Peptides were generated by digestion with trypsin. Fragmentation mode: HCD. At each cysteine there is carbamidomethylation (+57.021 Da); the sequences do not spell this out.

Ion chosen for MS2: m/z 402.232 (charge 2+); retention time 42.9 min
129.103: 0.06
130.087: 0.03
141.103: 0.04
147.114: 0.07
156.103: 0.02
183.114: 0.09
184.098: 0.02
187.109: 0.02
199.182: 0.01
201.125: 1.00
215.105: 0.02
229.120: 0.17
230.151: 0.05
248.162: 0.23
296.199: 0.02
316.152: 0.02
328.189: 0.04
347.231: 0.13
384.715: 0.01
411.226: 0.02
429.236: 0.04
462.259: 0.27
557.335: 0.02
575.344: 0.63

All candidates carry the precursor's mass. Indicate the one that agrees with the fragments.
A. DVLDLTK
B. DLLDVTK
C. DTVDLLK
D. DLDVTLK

B (DLLDVTK). b and y ions matched to peaks: 4 for A, 6 for B, 2 for C and 3 for D.

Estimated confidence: firm, 99%
Ion assignments:
m/z 147.114: y1+
m/z 248.162: y2+
m/z 347.231: y3+
m/z 462.259: y4+
m/z 575.344: y5+
m/z 229.120: b2+
m/z 129.103: y1-H2O+
m/z 130.087: y1-NH3+
m/z 230.151: y2-H2O+
m/z 557.335: y5-H2O+
m/z 201.125: a2+
m/z 187.109: internal DV-CO
m/z 215.105: internal DV
m/z 316.152: internal DVT
m/z 328.189: internal LDV
m/z 429.236: internal LDVT